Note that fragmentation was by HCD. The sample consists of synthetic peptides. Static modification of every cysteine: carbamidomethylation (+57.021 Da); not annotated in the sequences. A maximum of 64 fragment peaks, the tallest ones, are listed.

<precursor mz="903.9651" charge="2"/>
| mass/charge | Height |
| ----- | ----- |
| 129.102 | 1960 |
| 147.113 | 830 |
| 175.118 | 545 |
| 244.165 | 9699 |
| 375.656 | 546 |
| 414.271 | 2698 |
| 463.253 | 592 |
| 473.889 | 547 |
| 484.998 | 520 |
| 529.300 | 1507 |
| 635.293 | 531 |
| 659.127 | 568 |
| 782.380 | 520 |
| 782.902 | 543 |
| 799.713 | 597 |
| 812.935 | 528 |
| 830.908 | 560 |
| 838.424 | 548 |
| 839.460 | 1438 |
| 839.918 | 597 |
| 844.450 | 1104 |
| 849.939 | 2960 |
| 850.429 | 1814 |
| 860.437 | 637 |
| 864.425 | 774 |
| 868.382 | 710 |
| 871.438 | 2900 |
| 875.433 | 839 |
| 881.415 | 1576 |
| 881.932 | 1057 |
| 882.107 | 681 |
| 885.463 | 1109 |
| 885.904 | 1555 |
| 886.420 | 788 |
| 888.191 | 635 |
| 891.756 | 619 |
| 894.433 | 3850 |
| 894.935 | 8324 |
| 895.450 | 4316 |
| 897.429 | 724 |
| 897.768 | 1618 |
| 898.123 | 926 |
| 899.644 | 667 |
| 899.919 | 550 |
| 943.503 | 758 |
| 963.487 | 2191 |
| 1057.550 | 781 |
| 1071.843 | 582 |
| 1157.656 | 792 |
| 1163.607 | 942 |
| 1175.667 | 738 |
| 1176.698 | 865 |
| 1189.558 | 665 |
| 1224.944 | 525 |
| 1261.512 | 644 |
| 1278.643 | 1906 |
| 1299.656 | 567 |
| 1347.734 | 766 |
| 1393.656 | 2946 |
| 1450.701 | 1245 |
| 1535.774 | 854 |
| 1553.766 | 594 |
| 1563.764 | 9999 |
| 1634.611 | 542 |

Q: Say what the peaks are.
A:
b14 1563.764
y2 244.165
parent-17^2 895.450
b12 1393.656
y4 414.271
b8 963.487
y1-18 129.102
b11 1278.643
y5 529.300
b13 1450.701
y8 844.450
b10 1163.607
a14 1535.774
y1 147.113
y11 1157.656
b7 864.425
y9 943.503
y9-18^2 463.253
b15^2 830.908
b14^2 782.380

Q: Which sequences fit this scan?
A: RSNYETLVSLDDGLPK
Certainty: 95%
Close rivals: none in contention

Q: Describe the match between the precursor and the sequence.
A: m/z calculated: 903.9652. Resulting error: -0.2 ppm.